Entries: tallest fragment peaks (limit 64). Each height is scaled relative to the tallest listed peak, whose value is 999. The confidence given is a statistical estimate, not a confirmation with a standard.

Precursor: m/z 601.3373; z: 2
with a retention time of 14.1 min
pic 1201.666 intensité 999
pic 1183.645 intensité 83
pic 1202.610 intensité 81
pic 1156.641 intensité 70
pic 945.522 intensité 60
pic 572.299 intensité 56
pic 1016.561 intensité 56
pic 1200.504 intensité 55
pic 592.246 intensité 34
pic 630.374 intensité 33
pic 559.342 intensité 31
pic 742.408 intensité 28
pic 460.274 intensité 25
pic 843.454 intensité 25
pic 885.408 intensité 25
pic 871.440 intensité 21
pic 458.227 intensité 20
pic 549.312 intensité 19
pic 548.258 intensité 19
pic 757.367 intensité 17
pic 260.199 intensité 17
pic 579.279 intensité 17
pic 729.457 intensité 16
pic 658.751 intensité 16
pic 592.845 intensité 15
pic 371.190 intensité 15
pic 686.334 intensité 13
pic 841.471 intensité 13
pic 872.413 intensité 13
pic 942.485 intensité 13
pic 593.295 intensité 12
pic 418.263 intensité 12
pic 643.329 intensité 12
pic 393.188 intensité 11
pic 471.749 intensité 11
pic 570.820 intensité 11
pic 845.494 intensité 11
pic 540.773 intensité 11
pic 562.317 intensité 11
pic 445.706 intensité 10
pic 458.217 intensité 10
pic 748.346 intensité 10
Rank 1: [Carbamidomethyl]-KATDVAVEAIK
Certainty: likely, 75%
Alternative assignments: K[Carbamidomethyl]ATDVAVEAIK - long shot, 15%
Matched peaks (best match):
260.20: y2
460.27: y4
559.34: y5
630.37: y6
729.46: y7
945.52: y9
1016.56: y10
572.30: b5
643.33: b6
742.41: b7
871.44: b8
942.49: b9
471.75: b9^2
843.45: a8
1201.67: p

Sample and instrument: Digested with trypsin.